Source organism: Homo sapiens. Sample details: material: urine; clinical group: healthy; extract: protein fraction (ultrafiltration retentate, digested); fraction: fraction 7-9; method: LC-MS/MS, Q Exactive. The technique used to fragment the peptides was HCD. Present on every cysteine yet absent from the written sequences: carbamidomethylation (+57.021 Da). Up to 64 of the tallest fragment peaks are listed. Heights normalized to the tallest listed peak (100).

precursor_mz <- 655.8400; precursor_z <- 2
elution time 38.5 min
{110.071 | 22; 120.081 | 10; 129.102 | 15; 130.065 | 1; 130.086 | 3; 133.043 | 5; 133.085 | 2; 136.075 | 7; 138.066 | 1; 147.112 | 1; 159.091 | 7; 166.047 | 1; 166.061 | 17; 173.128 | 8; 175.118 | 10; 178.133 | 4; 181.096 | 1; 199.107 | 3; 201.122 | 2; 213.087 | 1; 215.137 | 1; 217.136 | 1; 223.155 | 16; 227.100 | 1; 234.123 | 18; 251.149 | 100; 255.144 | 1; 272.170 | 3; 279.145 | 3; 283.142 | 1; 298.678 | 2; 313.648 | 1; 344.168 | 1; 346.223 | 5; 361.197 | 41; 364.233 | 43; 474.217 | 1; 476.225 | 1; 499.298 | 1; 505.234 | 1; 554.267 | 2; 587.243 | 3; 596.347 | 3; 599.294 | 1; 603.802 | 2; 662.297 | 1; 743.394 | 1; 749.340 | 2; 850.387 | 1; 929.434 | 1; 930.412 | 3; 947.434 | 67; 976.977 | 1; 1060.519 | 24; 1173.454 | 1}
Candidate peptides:
1. LHLPTSWDWR: 90%
Chemical formula: C62H87N17O15 | Theoretical neutral mass: 1309.6568 Da | Precursor mass error: +6.6 ppm | Explained intensity: 74% | Backbone bonds with an ion: 9 of 9 | Source protein: Dipeptidyl peptidase 1 (CTSC, P53634) | Residues: 229-238 | Protein's organism: Homo sapiens | Order not fixed by the main ion series: none
Peak identities: 110.071 -> Imm-H | 159.091 -> Imm-W | 175.118 -> y1 | 181.096 -> int PT-H2O | 199.107 -> int PT | 223.155 -> a2 | 251.149 -> b2 | 344.168 -> y2-NH3 | 346.223 -> b3-H2O | 361.197 -> y2 | 364.233 -> b3 | 474.217 -> y7++ | 476.225 -> y3 | 587.243 -> int PTSWD | 599.294 -> y9++ | 662.297 -> y4 | 749.340 -> y5 | 850.387 -> y6 | 929.434 -> y7-H2O | 930.412 -> y7-NH3 | 947.434 -> y7 | 1060.519 -> y8